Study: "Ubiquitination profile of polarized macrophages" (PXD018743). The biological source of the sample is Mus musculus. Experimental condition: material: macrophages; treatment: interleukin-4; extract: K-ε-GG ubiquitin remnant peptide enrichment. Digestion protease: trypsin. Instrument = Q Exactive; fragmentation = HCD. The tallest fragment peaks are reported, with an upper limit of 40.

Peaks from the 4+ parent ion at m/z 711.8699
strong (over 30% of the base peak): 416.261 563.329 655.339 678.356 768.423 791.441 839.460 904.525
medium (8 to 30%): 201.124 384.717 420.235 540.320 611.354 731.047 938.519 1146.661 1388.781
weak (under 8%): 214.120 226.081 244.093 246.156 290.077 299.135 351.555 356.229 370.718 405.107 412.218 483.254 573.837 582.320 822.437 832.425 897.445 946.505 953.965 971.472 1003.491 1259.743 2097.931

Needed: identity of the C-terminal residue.
That is arginine (R).

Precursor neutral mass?
With 1.00728 as the proton mass, (m/z − 1.00728) × 4 = 2843.450 Da.

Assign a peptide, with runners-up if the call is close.
DLKPSNLAVNEDC(cam)ELK(gg)ILDFGLAR
Match confidence: 99%

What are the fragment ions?
y2 +AR (246.16), y4 +GL (416.26), y5 +F (563.33), y6 +D (678.36), y7 +L (791.44), y8 +I (904.53), y9 +K(gg) (1146.66), y9++ (573.84), y10 +L (1259.74), y11 +E (1388.78), y13++ +DC(cam) (832.43), y15++ +NE (953.97), b6 (655.34), b7 +L (768.42), b7++ (384.72), b8 +A (839.46), b8++ (420.24), b8-NH3 (822.44), a2 (201.12), internal VN (214.12), internal NE-H2O (226.08), internal NE (244.09), internal PSN (299.14), internal LK(gg) (356.23), internal EDC(cam) (405.11), internal PSNL (412.22), internal PSNLA (483.25), internal PSNLAV (582.32)

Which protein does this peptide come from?
Mitogen-activated protein kinase 14 (Mapk14, P47811), residues 150 to 173.

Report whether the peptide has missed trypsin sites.
None present.

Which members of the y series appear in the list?
y2, y4, y5, y6, y7, y8, y9, y10, y11, y13 and y15.

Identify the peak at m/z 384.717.
Ion: b7++. m/z: 384.717. Corresponds to the first 7 residues (DLKPSNL), charge 2+.